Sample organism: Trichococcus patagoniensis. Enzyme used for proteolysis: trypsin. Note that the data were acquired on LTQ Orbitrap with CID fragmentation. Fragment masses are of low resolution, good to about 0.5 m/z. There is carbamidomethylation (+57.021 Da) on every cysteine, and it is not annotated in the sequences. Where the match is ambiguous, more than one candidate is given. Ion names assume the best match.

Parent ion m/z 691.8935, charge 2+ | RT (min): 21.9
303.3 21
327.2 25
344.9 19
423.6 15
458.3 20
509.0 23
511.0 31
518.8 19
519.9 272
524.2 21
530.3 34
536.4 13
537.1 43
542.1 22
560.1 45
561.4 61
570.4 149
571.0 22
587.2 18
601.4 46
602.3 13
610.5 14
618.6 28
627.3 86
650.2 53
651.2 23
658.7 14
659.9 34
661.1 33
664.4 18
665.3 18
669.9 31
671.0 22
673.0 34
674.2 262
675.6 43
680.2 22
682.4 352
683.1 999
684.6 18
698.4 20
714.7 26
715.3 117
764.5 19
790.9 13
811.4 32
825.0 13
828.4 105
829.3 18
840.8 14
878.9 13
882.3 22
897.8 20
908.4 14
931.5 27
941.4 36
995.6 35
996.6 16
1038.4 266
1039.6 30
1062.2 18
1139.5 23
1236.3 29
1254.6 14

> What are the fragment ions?
y2 +RK 303.3; y4 +NI 530.3; y5 +A 601.4; y6 +N 715.3; y7 +L 828.4; y8 +L 941.4; y9 +P 1038.4; y9++ 519.9; y10 +T 1139.5; y10++ 570.4; y11++ +N 627.3; y7-NH3 811.4; b3-H2O 327.2; b5-H2O 537.1; b6-H2O 650.2; parent-H2O++ 683.1; y5 isotope 602.3; y7 isotope 829.3; y9 isotope 1039.6

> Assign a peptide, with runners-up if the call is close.
ENTPLLNANIRK [firm]

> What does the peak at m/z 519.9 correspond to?
m/z 519.9 is labelled y9++, which refers to the last 9 residues (PLLNANIRK), charge 2+.

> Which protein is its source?
Oligopeptide transport system substrate-binding protein (C8U37_10833, A0A2T5IKW5), residues 311 to 322.

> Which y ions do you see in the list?
y2, y4, y5, y6, y7, y8, y9, y10 and y11.